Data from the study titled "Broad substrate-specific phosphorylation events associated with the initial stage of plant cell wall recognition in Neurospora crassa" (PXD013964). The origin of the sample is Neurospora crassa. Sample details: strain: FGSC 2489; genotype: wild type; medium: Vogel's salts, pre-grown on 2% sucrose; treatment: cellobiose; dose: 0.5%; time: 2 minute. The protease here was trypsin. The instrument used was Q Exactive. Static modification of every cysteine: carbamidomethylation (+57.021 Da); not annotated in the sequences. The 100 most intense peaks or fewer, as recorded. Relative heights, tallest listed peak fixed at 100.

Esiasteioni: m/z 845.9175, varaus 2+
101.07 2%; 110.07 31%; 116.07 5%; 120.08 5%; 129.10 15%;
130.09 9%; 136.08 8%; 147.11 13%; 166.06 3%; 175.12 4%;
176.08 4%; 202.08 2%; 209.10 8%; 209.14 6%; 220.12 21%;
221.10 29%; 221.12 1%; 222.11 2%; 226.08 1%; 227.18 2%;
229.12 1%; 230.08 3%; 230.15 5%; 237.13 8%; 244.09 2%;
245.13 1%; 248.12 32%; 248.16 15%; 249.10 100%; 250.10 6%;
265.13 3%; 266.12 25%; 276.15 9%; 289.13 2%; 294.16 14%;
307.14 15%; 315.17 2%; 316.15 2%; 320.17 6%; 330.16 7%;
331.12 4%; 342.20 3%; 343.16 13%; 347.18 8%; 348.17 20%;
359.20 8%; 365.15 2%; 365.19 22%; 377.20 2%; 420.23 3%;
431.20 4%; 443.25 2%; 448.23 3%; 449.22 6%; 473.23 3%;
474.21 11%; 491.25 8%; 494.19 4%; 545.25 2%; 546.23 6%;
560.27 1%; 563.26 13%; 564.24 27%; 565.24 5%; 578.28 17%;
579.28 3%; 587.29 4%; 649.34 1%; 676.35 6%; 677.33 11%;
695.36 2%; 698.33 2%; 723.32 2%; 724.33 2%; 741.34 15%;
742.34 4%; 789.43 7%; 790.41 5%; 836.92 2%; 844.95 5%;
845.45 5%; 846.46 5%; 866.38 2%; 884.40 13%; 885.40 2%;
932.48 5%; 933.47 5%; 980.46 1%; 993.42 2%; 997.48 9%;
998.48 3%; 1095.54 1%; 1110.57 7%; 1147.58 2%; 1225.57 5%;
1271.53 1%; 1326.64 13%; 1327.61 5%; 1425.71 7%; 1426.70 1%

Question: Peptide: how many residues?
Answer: 14 residues.

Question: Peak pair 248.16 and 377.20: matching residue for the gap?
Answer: Gap of 129.04 observed, consistent with residue mass 129.04 for glutamate (E).

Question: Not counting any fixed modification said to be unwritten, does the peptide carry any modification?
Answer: Yes. Mods: methylation on E8.

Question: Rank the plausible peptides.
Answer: QHVTDLLE[Methyl]YSNETK (high)

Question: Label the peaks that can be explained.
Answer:
mz,ion
101.07,a1
110.07,imm H
129.10,y1-H2O
130.09,y1-NH3
136.08,imm Y
147.11,y1
202.08,int SN
209.14,int HV-CO
226.08,int NE-H2O
227.18,int LL
229.12,int DL
230.15,y2-H2O
237.13,int HV
244.09,int NE
248.12,b2-H2O
248.16,y2
249.10,b2-NH3
250.10,b2-NH3+i
266.12,b2
316.15,int VTD
331.12,int SNE
342.20,int DLL
347.18,b3-H2O
348.17,b3-NH3
359.20,y3-H2O
365.15,int YSN
365.19,b3
377.20,y3
443.25,int TDLL
448.23,b4-H2O
449.22,b4-NH3
473.23,y4-H2O
491.25,y4
494.19,int YSNE
560.27,y5-H2O
563.26,b5-H2O
564.24,b5-NH3
565.24,b5-NH3+i
578.28,y5
579.28,y5+i
676.35,b6-H2O
677.33,b6-NH3
723.32,y6-H2O
724.33,y6-H2O+i
741.34,y6
742.34,y6+i
789.43,b7-H2O
790.41,b7-NH3
836.92,precursor-H2O²⁺
866.38,y7-H2O
884.40,y7
885.40,y7+i
932.48,b8-H2O
933.47,b8-H2O+i
980.46,y8-NH3
997.48,y8
998.48,y8+i
1095.54,b9-H2O
1110.57,y9
1326.64,y11
1425.71,y12

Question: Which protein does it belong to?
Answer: Large ribosomal subunit protein uL1 (crp-74, Q7RZS0), residues 11 to 24.